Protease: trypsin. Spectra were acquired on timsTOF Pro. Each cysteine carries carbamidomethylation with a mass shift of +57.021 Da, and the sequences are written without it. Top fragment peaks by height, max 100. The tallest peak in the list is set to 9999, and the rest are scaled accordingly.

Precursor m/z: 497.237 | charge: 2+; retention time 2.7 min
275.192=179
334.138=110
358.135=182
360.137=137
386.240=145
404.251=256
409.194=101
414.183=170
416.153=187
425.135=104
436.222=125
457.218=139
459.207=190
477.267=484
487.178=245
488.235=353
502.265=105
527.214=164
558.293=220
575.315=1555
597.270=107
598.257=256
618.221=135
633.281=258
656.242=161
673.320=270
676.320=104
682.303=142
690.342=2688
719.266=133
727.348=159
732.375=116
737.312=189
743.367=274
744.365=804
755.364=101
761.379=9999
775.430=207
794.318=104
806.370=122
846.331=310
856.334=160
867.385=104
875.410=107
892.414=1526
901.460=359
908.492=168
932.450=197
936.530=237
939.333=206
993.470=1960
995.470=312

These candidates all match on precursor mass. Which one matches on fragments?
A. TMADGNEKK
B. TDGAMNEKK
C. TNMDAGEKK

A, i.e. TMADGNEKK.

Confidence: 99%
Assigned peaks:
404.251 y(3)
575.315 y(5)
690.342 y(6)
761.379 y(7)
892.414 y(8)
719.266 b(7)
386.240 y(3)-18
558.293 y(5)-17
673.320 y(6)-17
743.367 y(7)-18
488.235 precursor-18^2+
993.470 precursor
358.135 internal ADGN